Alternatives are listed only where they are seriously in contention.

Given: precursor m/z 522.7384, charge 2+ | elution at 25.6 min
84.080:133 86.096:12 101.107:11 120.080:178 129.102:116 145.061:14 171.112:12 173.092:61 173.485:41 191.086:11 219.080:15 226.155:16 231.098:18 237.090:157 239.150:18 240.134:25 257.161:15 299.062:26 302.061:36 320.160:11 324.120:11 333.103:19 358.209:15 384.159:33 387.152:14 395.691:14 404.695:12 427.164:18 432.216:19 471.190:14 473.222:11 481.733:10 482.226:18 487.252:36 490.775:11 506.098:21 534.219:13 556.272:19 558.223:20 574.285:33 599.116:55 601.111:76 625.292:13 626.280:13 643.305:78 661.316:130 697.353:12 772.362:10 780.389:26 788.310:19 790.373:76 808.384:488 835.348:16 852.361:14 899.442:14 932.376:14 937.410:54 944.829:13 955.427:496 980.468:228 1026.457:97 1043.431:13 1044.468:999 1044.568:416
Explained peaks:
y2: 237.09
y3: 384.16
y4: 471.19
y5: 558.22
y7: 788.31
b2: 257.16
b3: 358.21
b4: 487.25
b5: 574.29
b6: 661.32
b7: 808.38
b7++: 404.70
b8: 955.43
y2-CH4SO: 173.09
y2-H2O: 219.08
y3-CH4SO: 320.16
b2-H2O: 239.15
b2-NH3: 240.13
b5-H2O: 556.27
b6-H2O: 643.31
b7-H2O: 790.37
b7-H2O++: 395.69
b8-H2O: 937.41
a1: 101.11
a7: 780.39
precursor: 1044.47
int TE: 231.10
immonium K-NH3: 84.08
immonium F: 120.08
Candidate peptides:
1. KQTESSFM(+15.99)A	99%
Monoisotopic mass: 1043.4594 Da
Intensity explained: 69%
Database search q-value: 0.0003
Species: Homo sapiens

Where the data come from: This one is from Homo sapiens. The study characterises the HLA class I immunopeptidome of an Ewing sarcoma cell line expressing HLA-A*02:01 to find presented epitopes of the tumour-associated antigen LOXHD1. Cells were analysed before and after interferon gamma exposure, and the eluted peptides were fractionated into pools before LC-MS. Conditions of this sample: run type: fraction series; strain: SK-N-MC expressing HLA-A*02:01; material: cells; health: Ewing sarcoma; treatment: untreated; extract: HLA class I peptides (bb7.2 immunoprecipitation); fraction: 3. Enzyme: none (no digestion step). The instrument in this experiment was Orbitrap Fusion.